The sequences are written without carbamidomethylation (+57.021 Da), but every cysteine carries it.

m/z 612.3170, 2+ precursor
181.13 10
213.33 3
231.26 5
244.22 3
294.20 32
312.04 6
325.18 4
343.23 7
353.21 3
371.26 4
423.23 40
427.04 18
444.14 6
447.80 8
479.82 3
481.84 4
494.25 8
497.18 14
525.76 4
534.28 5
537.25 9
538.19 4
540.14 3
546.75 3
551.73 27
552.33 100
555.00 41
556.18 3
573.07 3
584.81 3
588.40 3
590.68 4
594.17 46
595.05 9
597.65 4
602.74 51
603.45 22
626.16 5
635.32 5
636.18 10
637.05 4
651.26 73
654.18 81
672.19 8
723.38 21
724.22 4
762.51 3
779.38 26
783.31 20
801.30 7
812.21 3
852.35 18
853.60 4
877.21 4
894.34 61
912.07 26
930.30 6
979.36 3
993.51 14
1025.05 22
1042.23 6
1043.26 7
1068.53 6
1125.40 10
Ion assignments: y1 181.13, y2 294.20, y3 423.23, y4 552.33, y5 651.26, y6 779.38, y7 894.34, y7^2+ 447.80, y8 993.51, y8^2+ 497.18, b6 672.19, b7 801.30, b8 930.30, y4-H2O 534.28, b3-H2O 312.04, b4-H2O 427.04, b7-H2O 783.31, precursor-H2O^2+ 603.45
Sequences that fit:
  ETVDQVEELR[+6.0201] - very strong, 99%
Modified residues: a heavy SILAC label on R10; Formula: C44[13C]6H84N14O21; Error: +4.7 ppm; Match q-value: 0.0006; Protein match: Cytoplasmic dynein 1 heavy chain 1 (Dync1h1, Q9JHU4); Organism: Mus musculus; Residues whose order the peaks leave open: E1-T2

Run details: The sample was prepared from Mus musculus. Proteolytic enzyme: trypsin. Mass spectrometer: LTQ Orbitrap. Fragments were measured at unit resolution, so match them within 0.5 m/z.